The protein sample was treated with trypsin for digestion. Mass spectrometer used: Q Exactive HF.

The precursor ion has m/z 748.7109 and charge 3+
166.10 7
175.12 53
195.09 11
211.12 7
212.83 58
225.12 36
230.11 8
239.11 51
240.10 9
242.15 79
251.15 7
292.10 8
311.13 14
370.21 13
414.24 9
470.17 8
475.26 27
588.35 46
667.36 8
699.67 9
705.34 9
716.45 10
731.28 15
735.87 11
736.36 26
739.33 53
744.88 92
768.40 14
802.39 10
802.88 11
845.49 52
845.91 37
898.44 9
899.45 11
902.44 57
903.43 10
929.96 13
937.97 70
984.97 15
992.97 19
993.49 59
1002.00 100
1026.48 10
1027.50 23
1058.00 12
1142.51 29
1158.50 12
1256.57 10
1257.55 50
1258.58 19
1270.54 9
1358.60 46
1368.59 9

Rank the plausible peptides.
1) LQQALSDQRDEDEKITQAR (99%)

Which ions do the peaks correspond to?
{"y1": 175.12, "b2-NH3": 225.12, "TQ internal": 230.11, "b2": 242.15, "b3": 370.21, "y7-H2O(2+)": 414.24, "y4": 475.26, "y5": 588.35, "y6": 716.45, "y12-H2O(2+)": 735.87, "y12-NH3(2+)": 736.36, "y12(2+)": 744.88, "y13(2+)": 802.39, "y7": 845.49, "y14(2+)": 845.91, "y15(2+)": 902.44, "y16(2+)": 937.97, "y17-NH3(2+)": 993.49, "y17(2+)": 1002.00}

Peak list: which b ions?
b2 and b3.